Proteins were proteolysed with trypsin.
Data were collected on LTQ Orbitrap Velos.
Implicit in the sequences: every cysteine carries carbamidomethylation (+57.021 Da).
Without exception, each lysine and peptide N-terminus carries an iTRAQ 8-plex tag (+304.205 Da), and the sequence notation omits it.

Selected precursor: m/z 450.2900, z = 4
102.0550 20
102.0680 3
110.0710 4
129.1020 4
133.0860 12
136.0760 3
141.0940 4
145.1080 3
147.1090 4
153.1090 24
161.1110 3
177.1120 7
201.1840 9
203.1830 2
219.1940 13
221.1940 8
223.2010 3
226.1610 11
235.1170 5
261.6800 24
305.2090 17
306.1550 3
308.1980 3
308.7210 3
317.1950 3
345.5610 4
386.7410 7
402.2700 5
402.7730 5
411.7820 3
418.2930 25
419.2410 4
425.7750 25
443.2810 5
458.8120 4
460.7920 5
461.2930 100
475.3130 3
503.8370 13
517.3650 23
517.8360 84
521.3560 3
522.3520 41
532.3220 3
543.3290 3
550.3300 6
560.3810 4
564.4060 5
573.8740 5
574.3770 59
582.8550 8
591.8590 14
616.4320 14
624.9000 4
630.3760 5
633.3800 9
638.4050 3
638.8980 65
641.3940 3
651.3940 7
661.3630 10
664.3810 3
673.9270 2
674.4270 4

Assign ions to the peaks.
y1(2+) (226.16); y2 (522.35); y2(2+) (261.68); y3 (651.39); y7(2+) (543.33); y8(2+) (591.86); y9(2+) (641.39); b1 (418.29); b2 (517.37); b3 (616.43); b5(2+) (425.78); b6(2+) (461.29); b7(2+) (517.84); b8(2+) (574.38); b9(2+) (638.90); y3-18 (633.38); y3-18(2+) (317.20); y8-18(2+) (582.86); internal PH (235.12); internal PHA (306.16); internal PHAI (419.24); internal PHAIL (532.32); internal PHAILE (661.36); imm(E) (102.06); imm(H) (110.07); intact tag (305.21)

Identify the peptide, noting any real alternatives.
LVVPHAILEAK
Posterior probability: 99%
Runners-up: none in contention

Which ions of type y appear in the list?
y1, y2, y3, y7, y8 and y9.

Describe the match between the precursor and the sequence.
The m/z should be 450.2907 in theory, so the error is -1.6 ppm.